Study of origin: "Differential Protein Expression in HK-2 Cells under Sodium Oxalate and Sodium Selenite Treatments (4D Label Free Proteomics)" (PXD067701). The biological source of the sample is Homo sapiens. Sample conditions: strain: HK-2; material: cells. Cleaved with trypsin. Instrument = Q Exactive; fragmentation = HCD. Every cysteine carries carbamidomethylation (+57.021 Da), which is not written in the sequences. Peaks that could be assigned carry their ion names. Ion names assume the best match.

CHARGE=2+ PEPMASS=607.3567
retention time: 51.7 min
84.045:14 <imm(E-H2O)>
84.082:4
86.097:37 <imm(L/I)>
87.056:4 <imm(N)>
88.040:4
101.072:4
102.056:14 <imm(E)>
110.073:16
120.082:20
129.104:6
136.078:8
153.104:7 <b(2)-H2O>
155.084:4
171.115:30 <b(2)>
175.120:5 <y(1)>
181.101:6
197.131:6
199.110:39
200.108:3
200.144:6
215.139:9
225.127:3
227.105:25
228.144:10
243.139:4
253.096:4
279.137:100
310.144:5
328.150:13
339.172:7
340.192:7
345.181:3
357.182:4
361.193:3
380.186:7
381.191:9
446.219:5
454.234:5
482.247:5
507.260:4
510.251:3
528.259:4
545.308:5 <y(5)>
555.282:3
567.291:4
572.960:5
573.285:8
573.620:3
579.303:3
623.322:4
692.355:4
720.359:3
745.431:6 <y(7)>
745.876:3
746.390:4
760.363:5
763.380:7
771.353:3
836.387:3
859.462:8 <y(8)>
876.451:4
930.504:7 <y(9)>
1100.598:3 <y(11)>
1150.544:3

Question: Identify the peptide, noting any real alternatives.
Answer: LGLANSLAIEGR
Conf.: confident, 99%

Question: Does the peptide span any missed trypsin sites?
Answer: The peptide contains none.

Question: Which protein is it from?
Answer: Peroxisomal multifunctional enzyme type 2 (HSD17B4, P51659), residues 172 to 183.

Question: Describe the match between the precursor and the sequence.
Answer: The computed m/z is 607.3486; the error is therefore +13.3 ppm.

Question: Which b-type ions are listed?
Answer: b2.